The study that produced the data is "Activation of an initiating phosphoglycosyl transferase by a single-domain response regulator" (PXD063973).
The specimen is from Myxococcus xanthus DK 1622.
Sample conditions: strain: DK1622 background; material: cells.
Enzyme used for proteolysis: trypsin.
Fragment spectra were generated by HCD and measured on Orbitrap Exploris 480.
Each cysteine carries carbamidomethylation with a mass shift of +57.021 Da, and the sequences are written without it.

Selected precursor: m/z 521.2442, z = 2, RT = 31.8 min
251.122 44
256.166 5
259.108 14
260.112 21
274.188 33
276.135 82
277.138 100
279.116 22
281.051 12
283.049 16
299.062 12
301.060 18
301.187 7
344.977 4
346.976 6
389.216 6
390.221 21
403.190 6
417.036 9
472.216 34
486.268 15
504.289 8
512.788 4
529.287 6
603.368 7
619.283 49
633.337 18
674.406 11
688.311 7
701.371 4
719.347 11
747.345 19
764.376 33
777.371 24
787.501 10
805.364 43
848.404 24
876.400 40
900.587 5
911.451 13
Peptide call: RAEDFWAF (95%)
PTMs: none | Source protein: Restriction/modification enzyme (MXAN_1808, Q1DBB9) | Protein positions: 1496-1503 | Measured neutral mass: 1040.474 Da | Residues whose order the peaks leave open: R1-D4
Fragment matches: 472.22 (b4+), 619.28 (b5+), 805.36 (b6+), 403.19 (b6++), 876.40 (b7+), 777.37 (a6+), 848.40 (a7+)